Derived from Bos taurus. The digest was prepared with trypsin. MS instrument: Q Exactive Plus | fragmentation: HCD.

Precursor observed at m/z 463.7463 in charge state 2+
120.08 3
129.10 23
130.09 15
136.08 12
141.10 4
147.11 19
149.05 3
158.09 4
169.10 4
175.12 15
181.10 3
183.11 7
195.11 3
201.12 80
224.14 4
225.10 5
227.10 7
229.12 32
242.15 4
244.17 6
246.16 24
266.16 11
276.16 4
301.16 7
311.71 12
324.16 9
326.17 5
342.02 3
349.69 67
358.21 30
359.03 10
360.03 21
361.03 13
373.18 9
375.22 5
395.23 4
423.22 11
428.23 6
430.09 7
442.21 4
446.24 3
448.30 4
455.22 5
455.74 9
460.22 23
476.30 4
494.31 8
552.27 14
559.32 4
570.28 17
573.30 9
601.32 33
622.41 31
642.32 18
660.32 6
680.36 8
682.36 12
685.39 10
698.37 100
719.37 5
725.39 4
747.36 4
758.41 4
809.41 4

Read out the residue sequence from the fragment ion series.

Precursor: m/z 463.7463; charge: 2+; neutral mass: 925.478 Da.

y series read C-terminus first; origin at water plus a proton (19.018):
y1 147.11: +128.09 = K
y2 276.16: +129.05 = E
y3 375.22: +99.06 = V
y5 601.32: +226.10 = a gap consistent with E + P
y6 698.37: +97.05 = P
What remains between the final y ion and the whole peptide (MH+)? 228.12 = a gap consistent with D + L/I, or E + V

Reading from the N-terminal end, the b series starts at a proton (1.007):
b2 229.12: +228.11 = a gap consistent with D + L/I, or E + V, or M + P
b3 326.17: +97.05 = P
b4 423.22: +97.05 = P
b5 552.27: +129.05 = E
Delta mass, final b ion to full peptide (MH+ minus water): 356.20 = a gap of unknown composition

Putting the steps together: {228.11}PPEVEK. This is not a full sequence.

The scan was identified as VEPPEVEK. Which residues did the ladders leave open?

228.11: VE, 228.111 by calculation
Its calculated mass is 925.476 Da, and the precursor gives 925.478.

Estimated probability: 99%
Annotation:
129.10 y1-H2O
130.09 y1-NH3
147.11 y1
195.11 internal PP
201.12 a2
227.10 internal EP
229.12 b2
276.16 y2
301.16 y5^2
324.16 internal EPP
326.17 b3
349.69 y6^2
375.22 y3
395.23 a4
423.22 b4
455.22 internal PEVE
552.27 b5
601.32 y5
680.36 y6-H2O
698.37 y6
809.41 y7-H2O